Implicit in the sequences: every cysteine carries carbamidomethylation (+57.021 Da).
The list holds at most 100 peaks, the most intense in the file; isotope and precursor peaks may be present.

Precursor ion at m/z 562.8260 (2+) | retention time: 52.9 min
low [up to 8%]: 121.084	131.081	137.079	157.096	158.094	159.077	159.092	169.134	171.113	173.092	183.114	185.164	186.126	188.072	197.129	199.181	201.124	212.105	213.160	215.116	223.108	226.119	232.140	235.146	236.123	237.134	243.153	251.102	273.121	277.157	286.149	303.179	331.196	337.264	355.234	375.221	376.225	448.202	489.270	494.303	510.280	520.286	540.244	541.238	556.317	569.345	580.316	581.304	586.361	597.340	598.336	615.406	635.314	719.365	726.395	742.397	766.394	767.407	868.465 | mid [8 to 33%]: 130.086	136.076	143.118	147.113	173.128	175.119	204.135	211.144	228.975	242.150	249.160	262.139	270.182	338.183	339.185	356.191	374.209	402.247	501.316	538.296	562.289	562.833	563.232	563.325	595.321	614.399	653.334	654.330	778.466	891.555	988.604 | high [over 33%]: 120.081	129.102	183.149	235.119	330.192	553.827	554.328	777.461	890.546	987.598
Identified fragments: imm Y (136.076) | imm Y isotope (137.079) | VA-CO internal (143.118) | y1-NH3 (158.094) | VA internal (171.113) | y1 (175.119) | PI-CO internal (183.149) | IV-CO internal (185.164) | PI internal (211.144) | IV internal (213.160) | y2-NH3 (215.116) | y2 (232.140) | b2 (235.119) | b2 isotope (236.123) | IY-CO internal (249.160) | VVA internal (270.182) | IY internal (277.157) | y3-NH3 (286.149) | y3 (303.179) | b3-H2O (330.192) | b3-H2O isotope (331.196) | PIY internal (374.209) | YIV internal (376.225) | y4 (402.247) | y9^2 (494.303) | y5 (501.316) | prec-H2O^2 (553.827) | prec-H2O^2 isotope (554.328) | prec^2 (562.833) | PIYIV internal (586.361) | y6 (614.399) | y6 isotope (615.406) | y7 (777.461) | y7 isotope (778.466) | y8 (890.546) | y8 isotope (891.555) | y9 (987.598) | y9 isotope (988.604)
Candidate: HPIYIVVAGR (probable)
Mods: none
Molecular formula: C53H85N15O12
Backbone bonds with an ion: 9 of 9
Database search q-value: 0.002
Peptide ends: one end was not made by the enzyme

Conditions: Sample details: organism: Metallosphaera javensis; material: whole cells; treatment: none (host monoculture). Protein digestion was performed with trypsin. The fragmentation method was HCD, and the measurements were made on Orbitrap Exploris 480.